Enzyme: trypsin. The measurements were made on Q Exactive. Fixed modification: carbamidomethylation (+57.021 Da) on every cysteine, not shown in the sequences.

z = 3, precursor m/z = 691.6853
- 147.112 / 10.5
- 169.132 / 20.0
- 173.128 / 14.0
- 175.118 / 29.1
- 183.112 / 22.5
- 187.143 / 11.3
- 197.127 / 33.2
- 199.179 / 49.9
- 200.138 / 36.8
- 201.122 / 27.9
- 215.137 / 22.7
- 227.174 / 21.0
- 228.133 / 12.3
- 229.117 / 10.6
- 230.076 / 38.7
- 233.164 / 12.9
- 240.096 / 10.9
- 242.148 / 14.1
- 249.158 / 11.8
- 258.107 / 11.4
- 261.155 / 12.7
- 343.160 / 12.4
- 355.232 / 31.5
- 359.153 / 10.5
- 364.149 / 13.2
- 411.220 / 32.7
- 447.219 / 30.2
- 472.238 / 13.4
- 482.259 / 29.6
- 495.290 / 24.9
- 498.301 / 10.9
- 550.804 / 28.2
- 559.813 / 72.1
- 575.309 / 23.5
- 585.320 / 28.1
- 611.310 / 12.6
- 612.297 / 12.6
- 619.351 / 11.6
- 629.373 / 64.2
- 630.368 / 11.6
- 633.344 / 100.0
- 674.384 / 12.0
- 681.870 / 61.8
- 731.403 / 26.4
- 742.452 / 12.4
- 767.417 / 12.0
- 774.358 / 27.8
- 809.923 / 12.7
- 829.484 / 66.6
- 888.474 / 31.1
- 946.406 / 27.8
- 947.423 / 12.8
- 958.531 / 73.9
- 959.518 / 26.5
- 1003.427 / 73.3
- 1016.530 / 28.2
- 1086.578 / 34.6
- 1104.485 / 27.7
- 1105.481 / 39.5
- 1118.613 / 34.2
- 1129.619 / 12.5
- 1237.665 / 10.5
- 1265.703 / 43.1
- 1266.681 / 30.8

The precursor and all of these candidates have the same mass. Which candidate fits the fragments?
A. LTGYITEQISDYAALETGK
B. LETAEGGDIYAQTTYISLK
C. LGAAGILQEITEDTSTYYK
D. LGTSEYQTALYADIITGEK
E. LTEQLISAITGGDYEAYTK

E. The counts of b and y ions that match are 2 for A, 1 for B, 2 for C, 1 for D and 10 for E.

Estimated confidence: 99%
Labelled peaks: y9 1003.427, int. GGD 230.076, b2-H2O 197.127, y3 411.220, int. QLI 355.232, y4 482.259, b5 585.320, y6 774.358, y8 946.406, y10 1104.485, b2 215.137, b4 472.238, int. YEA 364.149, b7-H2O 767.417, a2 187.143, int. TEQ 359.153, y1 147.112